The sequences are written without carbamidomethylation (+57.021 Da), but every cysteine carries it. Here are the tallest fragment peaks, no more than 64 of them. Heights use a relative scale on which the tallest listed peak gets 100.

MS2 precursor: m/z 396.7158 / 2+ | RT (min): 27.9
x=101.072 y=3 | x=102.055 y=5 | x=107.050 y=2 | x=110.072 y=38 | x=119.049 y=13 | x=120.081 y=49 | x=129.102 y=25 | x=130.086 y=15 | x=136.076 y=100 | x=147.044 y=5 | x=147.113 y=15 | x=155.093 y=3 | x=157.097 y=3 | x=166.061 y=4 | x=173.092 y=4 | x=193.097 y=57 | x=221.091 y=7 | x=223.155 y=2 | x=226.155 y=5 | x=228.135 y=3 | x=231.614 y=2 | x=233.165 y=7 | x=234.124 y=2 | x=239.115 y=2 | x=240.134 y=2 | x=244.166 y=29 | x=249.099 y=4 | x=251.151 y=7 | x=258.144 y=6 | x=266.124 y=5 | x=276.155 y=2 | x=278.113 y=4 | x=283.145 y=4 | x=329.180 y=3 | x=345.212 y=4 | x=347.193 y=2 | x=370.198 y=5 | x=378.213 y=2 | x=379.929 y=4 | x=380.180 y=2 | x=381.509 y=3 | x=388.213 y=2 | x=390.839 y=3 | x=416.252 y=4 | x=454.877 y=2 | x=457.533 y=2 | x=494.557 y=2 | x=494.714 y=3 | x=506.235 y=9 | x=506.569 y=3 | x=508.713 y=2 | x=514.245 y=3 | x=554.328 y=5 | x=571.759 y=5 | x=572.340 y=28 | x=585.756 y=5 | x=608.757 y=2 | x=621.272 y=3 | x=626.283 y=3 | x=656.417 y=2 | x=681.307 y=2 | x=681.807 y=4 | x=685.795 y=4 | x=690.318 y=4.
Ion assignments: Imm-Y (136.076) | a_2 (193.097) | y_2 (244.166) | y_6 (572.340) | y_1-H2O (129.102) | y_1-NH3 (130.086) | y_1 (147.113) | b_2 (221.091) | y_2-H2O (226.155) | y_6-H2O (554.328) | b_3 (278.113) | int(AT) (173.092) | y_4 (416.252) | y_3 (345.212) | int(GVA) (228.135) | int(GVAT) (329.180) | int(GV) (157.097)
Possible peptides:
1. GYGVATPK - confident
PTMs: none; Calculated mass: 791.4178 Da; Matched intensity: 55%; Backbone bonds with an ion: 6 of 7; Observed mass: 791.417 Da

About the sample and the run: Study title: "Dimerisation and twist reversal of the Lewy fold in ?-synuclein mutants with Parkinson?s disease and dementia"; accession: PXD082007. The sample was prepared from Homo sapiens. Sarkosyl-insoluble pellets dissolved in hexafluoroisopropanol, dried, reduced/alkylated in urea, digested with Lys-C then trypsin, desalted on C18/Poros R3 stage tips; label-free LC-MS/MS on Q Exactive Plus Orbitrap. Recorded for this sample: material: brain; extract: sarkosyl-insoluble fraction; method: label-free LC-MS/MS, Q Exactive Plus. Proteins were cut into peptides with trypsin. The experiment used HCD for fragmentation.